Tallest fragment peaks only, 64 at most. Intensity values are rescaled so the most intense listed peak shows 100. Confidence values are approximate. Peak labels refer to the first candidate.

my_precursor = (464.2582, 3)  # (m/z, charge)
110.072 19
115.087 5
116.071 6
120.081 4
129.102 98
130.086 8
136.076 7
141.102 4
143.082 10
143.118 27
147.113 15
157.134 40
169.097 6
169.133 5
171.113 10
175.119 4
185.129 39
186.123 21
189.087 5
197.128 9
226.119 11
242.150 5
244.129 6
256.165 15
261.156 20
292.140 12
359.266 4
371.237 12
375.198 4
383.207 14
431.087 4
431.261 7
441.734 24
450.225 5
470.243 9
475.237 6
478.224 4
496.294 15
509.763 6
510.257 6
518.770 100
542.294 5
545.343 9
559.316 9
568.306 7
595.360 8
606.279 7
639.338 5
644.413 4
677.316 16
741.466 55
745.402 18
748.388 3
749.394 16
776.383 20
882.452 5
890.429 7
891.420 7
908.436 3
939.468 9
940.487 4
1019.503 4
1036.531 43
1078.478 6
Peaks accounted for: [(147.113, "y_1"), (261.156, "y_2"), (431.261, "y_4"), (559.316, "y_5"), (745.402, "y_6"), (882.452, "y_7"), (441.734, "y_7++"), (939.468, "y_8"), (470.243, "y_8++"), (1036.531, "y_9"), (518.770, "y_9++"), (568.306, "y_10++"), (639.338, "y_12++"), (185.129, "b_2"), (256.165, "b_3"), (129.102, "y_1-H2O"), (130.086, "y_1-NH3"), (244.129, "y_2-NH3"), (542.294, "y_5-NH3"), (1019.503, "y_9-NH3"), (510.257, "y_9-NH3++"), (157.134, "a_2"), (115.087, "int. AA-CO"), (143.082, "int. AA"), (143.118, "int. AV-CO"), (169.133, "int. VP-CO"), (171.113, "int. AV"), (197.128, "int. VP"), (242.150, "int. AAV"), (292.140, "int. PGH"), (606.279, "int. PGHWQ"), (677.316, "int. PGHWQA"), (110.072, "imm H")]
Proposed sequence: IAAVPGHWQAVNK 0.99
Elemental formula: C64H99N19O16
Theoretical neutral mass: 1389.7517 Da
Precursor mass error: +0.8 ppm
Backbone bonds with an ion: 11 of 12
Neutral mass: 1389.753 Da

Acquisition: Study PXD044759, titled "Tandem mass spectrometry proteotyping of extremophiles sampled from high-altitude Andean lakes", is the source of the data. Protein digestion was performed with trypsin. What were the spectra measured on? Q Exactive HF.